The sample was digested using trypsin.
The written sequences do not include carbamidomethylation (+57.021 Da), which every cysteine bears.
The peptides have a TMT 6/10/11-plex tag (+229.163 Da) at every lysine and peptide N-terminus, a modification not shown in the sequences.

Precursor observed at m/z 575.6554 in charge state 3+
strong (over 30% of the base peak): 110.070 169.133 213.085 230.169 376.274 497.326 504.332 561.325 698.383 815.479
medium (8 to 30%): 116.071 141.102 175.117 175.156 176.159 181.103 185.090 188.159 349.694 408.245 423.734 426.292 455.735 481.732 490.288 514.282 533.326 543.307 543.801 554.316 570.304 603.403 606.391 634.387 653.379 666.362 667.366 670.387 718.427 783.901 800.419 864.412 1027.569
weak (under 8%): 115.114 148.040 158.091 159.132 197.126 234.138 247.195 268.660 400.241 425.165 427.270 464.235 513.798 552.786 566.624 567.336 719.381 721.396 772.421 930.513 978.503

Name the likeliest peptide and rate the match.
LM[Oxidation]AHPDPDVQK
Probability correct: 90%
Close rivals: none close

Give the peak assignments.
ion	m/z
imm(H)	110.070
internal PD-CO	185.090
internal PD	213.085
cleaved tag	230.169
b4²⁺	349.694
y1	376.274
y5²⁺	408.245
internal PDPD	425.165
b2-CH4SO	426.292
b6²⁺	455.735
b2	490.288
b3-CH4SO	497.326
y2	504.332
y7²⁺	514.282
a3	533.326
p-CH4SO³⁺	554.316
b3	561.325
y3	603.403
b4-CH4SO	634.387
a4	670.387
b4	698.383
y4	718.427
y5	815.479
y6	930.513

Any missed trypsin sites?
It has none.